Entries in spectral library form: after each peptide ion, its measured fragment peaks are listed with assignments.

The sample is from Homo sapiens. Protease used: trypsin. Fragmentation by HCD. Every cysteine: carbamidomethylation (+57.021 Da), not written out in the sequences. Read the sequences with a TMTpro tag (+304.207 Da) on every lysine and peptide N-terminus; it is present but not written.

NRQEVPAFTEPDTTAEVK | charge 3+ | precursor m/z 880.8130
-----
120.081, 13 [imm. F]
169.097, 9 [int. PA]
185.092, 9 [int. PD-CO]
213.087, 23 [int. PD]
230.172, 14
233.182, 10
296.124, 10 [int. PDT-H2O]
305.216, 14 [cleaved tag]
314.134, 15 [int. PDT]
388.289, 9
416.735, 25 [b4++]
451.237, 13
451.322, 100 [y1]
466.270, 10 [b5++]
508.342, 10
514.795, 9 [b6++]
536.315, 10
548.373, 10
550.313, 28 [b7++]
550.390, 58 [y2]
595.371, 13
609.850, 14
615.260, 8 [int. PDTTAE]
623.847, 25 [b8++]
624.350, 46
652.361, 9
652.862, 11
661.421, 12 [y3-H2O]
665.367, 10 [b9-H2O++]
665.869, 23
674.371, 30 [b9++]
679.433, 42 [y3]
687.349, 11
724.898, 13
729.888, 14 [b10-H2O++]
730.390, 14 [b10-H2O++ isotope]
738.890, 40 [b10++]
739.393, 56 [b10++ isotope]
750.469, 48 [y4]
772.415, 11
782.441, 10
810.416, 8
815.439, 11 [b4-NH3]
832.461, 35 [b4]
834.060, 9
844.934, 14 [b12++]
845.437, 21 [b12++ isotope]
851.519, 25 [y5]
863.450, 12
914.505, 17 [b5-NH3]
931.528, 31 [b5]
952.560, 20 [y6]
1067.593, 9 [y7]
1071.631, 9 [a7]
1099.620, 13 [b7]
1164.642, 37 [y8]
1218.698, 9
1219.693, 10
1240.642, 12
1247.693, 12
1448.777, 26 [a10]
1449.786, 34 [a10 isotope]
1476.781, 27 [b10]
1477.777, 35 [b10 isotope]
-----
Confidence: firm

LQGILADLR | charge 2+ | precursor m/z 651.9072
-----
110.071, 6
112.087, 2 [imm. R-NH3]
115.087, 1
116.071, 1
120.081, 6
136.075, 2
141.102, 2
156.113, 3
158.092, 4 [y1-NH3]
159.091, 1
169.097, 1
175.119, 21 [y1]
201.123, 2
230.172, 5
233.182, 3
253.165, 2
271.176, 7 [y2-NH3]
288.203, 100 [y2]
299.171, 2 [int. QGI]
300.155, 2 [int. LAD]
305.216, 7 [cleaved tag]
376.251, 1
386.203, 2 [y3-NH3]
388.290, 1
390.305, 6 [a1]
403.229, 2 [y3]
418.300, 12 [b1]
451.321, 6
496.305, 1
523.360, 1
539.309, 2
546.359, 6 [b2]
581.361, 2
587.350, 2 [y5]
598.388, 1
603.381, 10 [b3]
634.392, 8
688.469, 4 [a4]
709.418, 4
709.909, 2
716.464, 13 [b4]
757.455, 5 [y7]
829.547, 5 [b5]
856.484, 1
868.490, 2 [y8-NH3]
885.513, 5 [y8]
900.585, 3 [b6]
998.594, 3 [b7-NH3]
1015.611, 17 [b7]
1070.627, 1
1073.641, 3
1123.644, 2
1124.644, 3
1127.654, 2
1128.652, 3
1130.664, 3
1140.671, 8
1141.669, 21
1142.668, 24
1145.678, 18
1146.682, 19
1147.685, 22
1170.659, 1
1173.671, 1
-----
Confidence: firm